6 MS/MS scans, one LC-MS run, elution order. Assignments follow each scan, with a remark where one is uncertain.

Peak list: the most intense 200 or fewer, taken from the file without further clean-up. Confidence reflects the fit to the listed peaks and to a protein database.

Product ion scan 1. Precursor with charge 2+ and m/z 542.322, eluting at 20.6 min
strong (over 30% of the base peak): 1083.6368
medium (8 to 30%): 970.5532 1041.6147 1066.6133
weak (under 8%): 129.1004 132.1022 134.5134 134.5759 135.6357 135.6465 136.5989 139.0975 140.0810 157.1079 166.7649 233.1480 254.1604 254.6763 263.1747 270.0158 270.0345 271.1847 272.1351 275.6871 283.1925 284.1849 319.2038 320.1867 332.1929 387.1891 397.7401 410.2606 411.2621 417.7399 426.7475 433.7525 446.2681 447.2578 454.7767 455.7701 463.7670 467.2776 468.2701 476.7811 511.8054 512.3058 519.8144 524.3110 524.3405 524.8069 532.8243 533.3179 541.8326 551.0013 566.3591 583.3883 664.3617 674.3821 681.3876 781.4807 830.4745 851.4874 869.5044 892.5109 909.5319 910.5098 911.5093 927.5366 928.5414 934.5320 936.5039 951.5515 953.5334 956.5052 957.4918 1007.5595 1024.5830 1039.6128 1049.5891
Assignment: RPRRDIGTI (fairly high)
Bond coverage: 8 of 8
Protein's organism: Homo sapiens
Residues the ladder does not order: none
Interpreted peaks: prec at 1083.6368 | prec-18^2 at 533.3179 | y8 at 927.5366 | b4 at 566.3591 | y8-18 at 909.5319 | b5 at 681.3876 | b8-18 at 934.5320 | b8^2 at 476.7811 | y7 at 830.4745 | y8 isotope at 928.5414 | b5-17 at 664.3617 | b2 at 254.1604 | y6 at 674.3821 | b7 at 851.4874 | b3 at 410.2606 | y8-17 at 910.5098 | b8-17^2 at 468.2701 | b6^2 at 397.7401 | b7-17^2 at 417.7399 | b5-18^2 at 332.1929 | y2 at 233.1480 | y1 at 132.1022 | b3 isotope at 411.2621

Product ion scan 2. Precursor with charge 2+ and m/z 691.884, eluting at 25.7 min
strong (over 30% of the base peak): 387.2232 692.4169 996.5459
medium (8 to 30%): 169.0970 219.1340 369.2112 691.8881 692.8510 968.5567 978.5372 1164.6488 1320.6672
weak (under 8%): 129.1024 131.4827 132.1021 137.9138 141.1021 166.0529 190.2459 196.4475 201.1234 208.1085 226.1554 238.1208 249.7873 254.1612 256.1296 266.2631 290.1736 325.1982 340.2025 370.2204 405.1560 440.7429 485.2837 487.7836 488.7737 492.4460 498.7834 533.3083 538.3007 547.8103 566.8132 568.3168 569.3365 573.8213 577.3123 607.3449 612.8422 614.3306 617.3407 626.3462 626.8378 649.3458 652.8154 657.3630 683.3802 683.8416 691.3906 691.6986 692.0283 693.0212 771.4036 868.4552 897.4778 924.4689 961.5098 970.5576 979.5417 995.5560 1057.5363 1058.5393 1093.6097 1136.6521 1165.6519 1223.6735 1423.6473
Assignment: KPNPKASSSVPASL (high)
Bond coverage: 7 of 13
Protein's organism: Homo sapiens
Residues the ladder does not order: K1-P2, P4-S9
Interpreted peaks: b10 at 996.5459 | y4 at 387.2232 | b10-18 at 978.5372 | a10 at 968.5567 | b12 at 1164.6488 | internal-PA at 169.0970 | prec^2 at 691.8881 | y4-18 at 369.2112 | y2 at 219.1340 | a12 at 1136.6521 | internal-PAS at 256.1296 | internal-PA-28 at 141.1021 | b11 at 1093.6097 | b9 at 897.4778 | b11-18^2 at 538.3007 | prec-17^2 at 683.3802 | b12-18^2 at 573.8213 | b2 at 226.1554 | y1 at 132.1021 | b13-18^2 at 617.3407 | b10-18 isotope at 979.5417 | y3 at 290.1736 | b13^2 at 626.3462 | b3 at 340.2025 | y2-18 at 201.1234 | b10^2 at 498.7834 | b12 isotope at 1165.6519 | internal-PAS-18 at 238.1208

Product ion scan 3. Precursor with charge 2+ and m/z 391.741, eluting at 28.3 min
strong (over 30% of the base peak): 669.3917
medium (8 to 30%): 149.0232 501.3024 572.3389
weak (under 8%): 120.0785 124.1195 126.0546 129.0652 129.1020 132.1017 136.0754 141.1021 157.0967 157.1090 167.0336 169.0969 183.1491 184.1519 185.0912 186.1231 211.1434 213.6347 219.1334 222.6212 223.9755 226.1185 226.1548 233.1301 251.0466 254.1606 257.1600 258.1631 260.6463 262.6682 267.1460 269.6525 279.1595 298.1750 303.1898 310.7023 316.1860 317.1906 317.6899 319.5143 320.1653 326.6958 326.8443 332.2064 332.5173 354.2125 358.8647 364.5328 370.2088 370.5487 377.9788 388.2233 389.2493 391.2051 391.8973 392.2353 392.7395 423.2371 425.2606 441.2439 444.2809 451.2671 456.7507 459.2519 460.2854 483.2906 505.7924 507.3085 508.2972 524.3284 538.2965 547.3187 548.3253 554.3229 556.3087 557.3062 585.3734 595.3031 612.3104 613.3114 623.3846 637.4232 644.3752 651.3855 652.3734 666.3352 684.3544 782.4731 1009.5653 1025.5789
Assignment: IPAGKPSL (fairly high)
Bond coverage: 7 of 7
Protein's organism: Homo sapiens
Residues the ladder does not order: none
Interpreted peaks: y7 at 669.3917 | y6 at 572.3389 | y5 at 501.3024 | y3 at 316.1860 | internal-PAGK at 354.2125 | b7 at 651.3855 | internal-PA at 169.0969 | internal-PA-28 at 141.1021 | internal-GK at 186.1231 | a2 at 183.1491 | internal-AGK at 257.1600 | prec at 782.4731 | b2 at 211.1434 | internal-PAG at 226.1185 | a7 at 623.3846 | y4 at 444.2809 | y1 at 132.1017 | y2 at 219.1334 | y6-18 at 554.3229 | internal-PAGKPS at 538.2965 | b6-17 at 547.3187 | internal-PS at 185.0912 | y5-18 at 483.2906 | internal-PAGKP at 451.2671 | internal-GKPS at 370.2088 | y3-18 at 298.1750 | internal-PS-28 at 157.0967 | internal-AG at 129.0652 | internal-KP at 226.1548 | y3 isotope at 317.1906 | b6-17 isotope at 548.3253 | a2 isotope at 184.1519 | internal-AGK isotope at 258.1631

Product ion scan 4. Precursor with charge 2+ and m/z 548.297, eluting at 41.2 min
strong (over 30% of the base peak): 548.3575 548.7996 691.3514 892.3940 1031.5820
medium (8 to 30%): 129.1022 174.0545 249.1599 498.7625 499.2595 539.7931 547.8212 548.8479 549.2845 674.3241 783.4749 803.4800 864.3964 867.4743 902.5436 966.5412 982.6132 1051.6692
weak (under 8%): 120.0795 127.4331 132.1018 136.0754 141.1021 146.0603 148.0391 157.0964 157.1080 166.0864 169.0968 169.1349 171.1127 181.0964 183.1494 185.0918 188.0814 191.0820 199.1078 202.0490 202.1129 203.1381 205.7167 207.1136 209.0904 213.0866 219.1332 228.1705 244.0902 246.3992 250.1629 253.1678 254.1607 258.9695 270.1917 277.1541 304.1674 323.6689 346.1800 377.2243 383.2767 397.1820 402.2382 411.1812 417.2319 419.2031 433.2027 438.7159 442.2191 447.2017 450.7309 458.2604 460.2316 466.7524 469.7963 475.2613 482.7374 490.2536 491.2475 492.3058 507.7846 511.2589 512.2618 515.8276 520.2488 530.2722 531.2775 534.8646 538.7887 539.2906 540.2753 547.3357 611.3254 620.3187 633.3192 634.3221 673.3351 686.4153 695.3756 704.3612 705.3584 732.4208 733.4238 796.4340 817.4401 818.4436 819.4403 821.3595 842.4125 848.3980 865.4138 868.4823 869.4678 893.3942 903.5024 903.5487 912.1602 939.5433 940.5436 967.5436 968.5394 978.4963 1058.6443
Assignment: unknown

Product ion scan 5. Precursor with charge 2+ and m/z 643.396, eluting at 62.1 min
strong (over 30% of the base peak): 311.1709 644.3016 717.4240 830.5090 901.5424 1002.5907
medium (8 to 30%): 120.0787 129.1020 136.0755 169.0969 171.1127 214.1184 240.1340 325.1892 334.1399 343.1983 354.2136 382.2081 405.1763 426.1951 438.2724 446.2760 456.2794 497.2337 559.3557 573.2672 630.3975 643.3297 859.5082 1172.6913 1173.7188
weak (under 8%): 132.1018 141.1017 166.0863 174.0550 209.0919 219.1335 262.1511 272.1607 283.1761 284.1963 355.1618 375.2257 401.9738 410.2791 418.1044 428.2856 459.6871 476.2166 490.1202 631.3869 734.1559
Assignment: IGLTALSAIAISR (high)
Bond coverage: 10 of 12
Protein's organism: Homo sapiens
Residues the ladder does not order: A10-I11, S12-R13
Interpreted peaks: y7 at 717.4240 | y10 at 1002.5907 | y8 at 830.5090 | y9 at 901.5424 | y6 at 630.3975 | y12 at 1172.6913 | y5 at 559.3557 | internal-GLTA at 343.1983 | b5 at 456.2794 | b2 at 171.1127 | b5-18 at 438.2724 | y4 at 446.2760 | internal-GLT at 272.1607 | b3 at 284.1963 | a5 at 428.2856 | y2 at 262.1511

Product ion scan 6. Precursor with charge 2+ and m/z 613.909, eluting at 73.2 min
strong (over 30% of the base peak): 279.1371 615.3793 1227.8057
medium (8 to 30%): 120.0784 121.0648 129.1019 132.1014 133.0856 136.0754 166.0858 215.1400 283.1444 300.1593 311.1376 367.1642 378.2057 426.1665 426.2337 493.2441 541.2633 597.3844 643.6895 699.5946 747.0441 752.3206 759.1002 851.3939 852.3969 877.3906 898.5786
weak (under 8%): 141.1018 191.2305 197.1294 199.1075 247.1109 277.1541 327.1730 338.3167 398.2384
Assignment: unknown

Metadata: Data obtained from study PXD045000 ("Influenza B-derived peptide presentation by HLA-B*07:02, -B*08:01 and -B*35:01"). Sample origin: Homo sapiens. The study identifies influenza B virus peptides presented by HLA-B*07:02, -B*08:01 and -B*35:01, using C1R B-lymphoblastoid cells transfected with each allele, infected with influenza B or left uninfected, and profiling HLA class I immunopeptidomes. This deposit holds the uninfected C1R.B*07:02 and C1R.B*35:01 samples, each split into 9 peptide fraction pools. Sample details: strain: C1R.B*07:02; material: B-lymphoblastoid cells; genotype: transfected with HLA-B*07:02; treatment: uninfected; extract: HLA class I peptides immunopurified with W6/32 antibody; fraction: pool 1. The analysis was done without digesting the sample with a protease. The mass spectrometer was Q Exactive.